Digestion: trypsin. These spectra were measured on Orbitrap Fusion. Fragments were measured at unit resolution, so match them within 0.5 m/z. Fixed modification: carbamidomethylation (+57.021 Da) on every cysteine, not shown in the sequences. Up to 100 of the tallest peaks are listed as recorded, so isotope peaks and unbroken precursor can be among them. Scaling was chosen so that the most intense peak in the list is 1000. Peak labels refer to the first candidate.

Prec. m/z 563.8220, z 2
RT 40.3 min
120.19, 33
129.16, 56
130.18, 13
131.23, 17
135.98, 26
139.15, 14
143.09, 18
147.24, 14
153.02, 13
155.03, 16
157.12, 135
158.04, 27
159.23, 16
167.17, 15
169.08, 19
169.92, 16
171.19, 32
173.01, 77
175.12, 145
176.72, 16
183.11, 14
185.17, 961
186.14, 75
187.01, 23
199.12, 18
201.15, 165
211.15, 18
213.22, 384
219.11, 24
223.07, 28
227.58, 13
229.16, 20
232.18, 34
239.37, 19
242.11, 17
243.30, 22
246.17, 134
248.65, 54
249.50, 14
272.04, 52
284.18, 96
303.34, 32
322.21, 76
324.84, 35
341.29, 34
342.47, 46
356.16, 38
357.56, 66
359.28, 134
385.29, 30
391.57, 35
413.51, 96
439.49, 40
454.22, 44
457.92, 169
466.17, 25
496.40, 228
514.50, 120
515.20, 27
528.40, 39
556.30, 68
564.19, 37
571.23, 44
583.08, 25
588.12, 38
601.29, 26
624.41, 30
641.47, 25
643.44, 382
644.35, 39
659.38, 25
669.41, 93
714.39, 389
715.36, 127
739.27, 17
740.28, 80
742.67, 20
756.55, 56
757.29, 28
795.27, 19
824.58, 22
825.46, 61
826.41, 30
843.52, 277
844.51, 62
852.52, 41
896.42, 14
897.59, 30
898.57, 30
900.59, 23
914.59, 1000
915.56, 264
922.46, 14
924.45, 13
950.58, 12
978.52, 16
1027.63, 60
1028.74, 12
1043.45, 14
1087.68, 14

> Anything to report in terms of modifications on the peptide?
None to report.

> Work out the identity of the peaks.
175.12 y1, 246.17 y2, 359.28 y3, 496.40 y4, 643.44 y5, 322.21 y5^2+, 714.39 y6, 843.52 y7, 914.59 y8, 457.92 y8^2+, 1027.63 y9, 514.50 y9^2+, 213.22 b2, 284.18 b3, 157.12 y1-H2O, 229.16 y2-NH3, 341.29 y3-H2O, 825.46 y7-H2O, 897.59 y8-NH3, 185.17 a2, 385.29 a4, 413.51 y7-H2O^2+ or b4, 120.19 F immonium, 644.35 y5 isotope, 715.36 y6 isotope, 844.51 y7 isotope, 915.56 y8 isotope, 1028.74 y9 isotope

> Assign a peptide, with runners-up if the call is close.
VIAEAFHIAR
Reliability: confident
Other contenders: none found

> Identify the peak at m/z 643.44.
You are looking at y5 at m/z 643.44, which corresponds to the last 5 residues (FHIAR), charge 1+.

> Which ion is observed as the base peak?
m/z 914.59 represents y8, namely the last 8 residues (AEAFHIAR), charge 1+.

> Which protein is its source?
Acetolactate synthase (ilvB, I7FZV4), residues 174 to 183.

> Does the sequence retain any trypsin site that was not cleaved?
None present.